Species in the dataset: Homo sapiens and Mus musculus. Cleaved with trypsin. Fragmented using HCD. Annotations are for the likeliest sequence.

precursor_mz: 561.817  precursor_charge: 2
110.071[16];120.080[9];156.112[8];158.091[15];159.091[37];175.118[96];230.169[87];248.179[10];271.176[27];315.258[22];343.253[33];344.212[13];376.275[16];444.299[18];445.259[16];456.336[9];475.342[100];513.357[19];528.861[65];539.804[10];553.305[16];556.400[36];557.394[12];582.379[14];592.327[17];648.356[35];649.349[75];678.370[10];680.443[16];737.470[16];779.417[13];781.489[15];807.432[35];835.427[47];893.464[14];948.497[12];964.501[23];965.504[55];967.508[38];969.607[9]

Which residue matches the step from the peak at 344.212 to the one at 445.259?
Peak-to-peak difference 101.047; matches threonine (T), residue mass 101.048.

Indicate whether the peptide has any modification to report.
Yes. Modification list: a TMT 6/10/11-plex tag on the N-terminus.

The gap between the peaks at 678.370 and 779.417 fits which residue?
Peak-to-peak difference 101.047; matches threonine (T), residue mass 101.048.

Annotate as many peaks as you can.
175.118 [y_1], 678.370 [y_5], 779.417 [y_6], 344.212 [b_1], 445.259 [b_2], 592.327 [b_3], 649.349 [b_4], 835.427 [b_5], 158.091 [y_1-17], 271.176 [y_2-17], 807.432 [a_5], 553.305 [precursor-17^2], 120.080 [imm F], 159.091 [imm W], 230.169 [intact tag]

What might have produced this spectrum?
{"(+229.16)-NTFGWIR": 0.99}

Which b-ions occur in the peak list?
b1, b2, b3, b4 and b5.